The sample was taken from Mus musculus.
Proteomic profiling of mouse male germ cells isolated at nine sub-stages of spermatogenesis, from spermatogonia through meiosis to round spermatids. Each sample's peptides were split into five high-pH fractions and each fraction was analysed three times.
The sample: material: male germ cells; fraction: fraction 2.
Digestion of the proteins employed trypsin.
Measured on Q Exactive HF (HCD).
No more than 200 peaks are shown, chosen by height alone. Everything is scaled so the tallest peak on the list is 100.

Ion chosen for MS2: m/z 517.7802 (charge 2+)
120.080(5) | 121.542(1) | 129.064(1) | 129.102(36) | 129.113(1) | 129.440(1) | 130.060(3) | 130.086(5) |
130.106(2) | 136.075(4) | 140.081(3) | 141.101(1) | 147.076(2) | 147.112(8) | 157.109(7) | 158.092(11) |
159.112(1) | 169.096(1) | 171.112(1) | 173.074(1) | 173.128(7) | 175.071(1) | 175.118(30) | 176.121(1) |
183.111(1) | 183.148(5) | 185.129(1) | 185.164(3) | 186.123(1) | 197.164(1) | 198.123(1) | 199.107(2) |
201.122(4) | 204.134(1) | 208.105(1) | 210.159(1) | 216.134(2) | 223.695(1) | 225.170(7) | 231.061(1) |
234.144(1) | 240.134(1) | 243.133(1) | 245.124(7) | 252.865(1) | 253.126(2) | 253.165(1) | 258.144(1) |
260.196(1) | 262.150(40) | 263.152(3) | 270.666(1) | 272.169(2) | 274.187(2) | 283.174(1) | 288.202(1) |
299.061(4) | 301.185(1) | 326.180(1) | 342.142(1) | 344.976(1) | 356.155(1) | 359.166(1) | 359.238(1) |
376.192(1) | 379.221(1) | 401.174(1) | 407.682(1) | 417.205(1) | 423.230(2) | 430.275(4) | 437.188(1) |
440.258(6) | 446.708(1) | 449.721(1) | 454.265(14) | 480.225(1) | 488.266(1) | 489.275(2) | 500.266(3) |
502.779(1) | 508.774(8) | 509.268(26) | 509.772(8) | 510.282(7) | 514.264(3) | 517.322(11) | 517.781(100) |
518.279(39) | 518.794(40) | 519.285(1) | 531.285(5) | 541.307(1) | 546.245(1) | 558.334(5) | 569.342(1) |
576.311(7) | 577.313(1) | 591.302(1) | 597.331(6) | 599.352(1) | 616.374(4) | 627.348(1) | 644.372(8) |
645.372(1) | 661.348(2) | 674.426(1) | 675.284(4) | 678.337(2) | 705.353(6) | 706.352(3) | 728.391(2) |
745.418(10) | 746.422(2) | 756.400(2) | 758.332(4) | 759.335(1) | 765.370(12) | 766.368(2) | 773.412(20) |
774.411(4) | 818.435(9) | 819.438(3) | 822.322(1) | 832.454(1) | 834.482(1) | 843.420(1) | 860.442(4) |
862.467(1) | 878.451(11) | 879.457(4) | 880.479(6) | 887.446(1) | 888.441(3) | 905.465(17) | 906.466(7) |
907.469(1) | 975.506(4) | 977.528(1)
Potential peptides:
#1 RLSSSLESR, probability 99%
Modifications: none
Chemical formula: C41H75N15O16
Theoretical neutral mass: 1033.5516 Da
Precursor mass error: -5.6 ppm
Bond coverage: 8 of 8
Protein: Zinc finger FYVE domain-containing protein 26 (Zfyve26, Q5DU37)
Residues: 989-997
Order taken from the database: none
Ions assigned: 129.113 is a1, 147.076 is internal SS-CO, 157.109 is y1-H2O, 158.092 is y1-NH3, 173.128 is internal LS-CO, 175.071 is internal SS, 175.118 is y1, 176.121 is y1+i, 183.111 is internal LS-H2O, 201.122 is internal LS, 243.133 is internal LE, 245.124 is y2-NH3, 253.165 is b2-NH3, 262.150 is y2, 263.152 is y2+i, 508.774 is prec-H2O^2, 509.268 is prec-NH3^2, 509.772 is prec-NH3^2+i, 514.264 is b5-NH3, 517.781 is prec^2, 518.279 is prec^2+i, 531.285 is b5, 591.302 is y5, 616.374 is a6, 627.348 is b6-NH3, 644.372 is b6, 645.372 is b6+i, 678.337 is y6, 745.418 is a7, 746.422 is a7+i, 765.370 is y7, 766.368 is y7+i, 773.412 is b7, 774.411 is b7+i, 832.454 is a8, 843.420 is b8-NH3, 860.442 is b8, 878.451 is y8, 879.457 is y8+i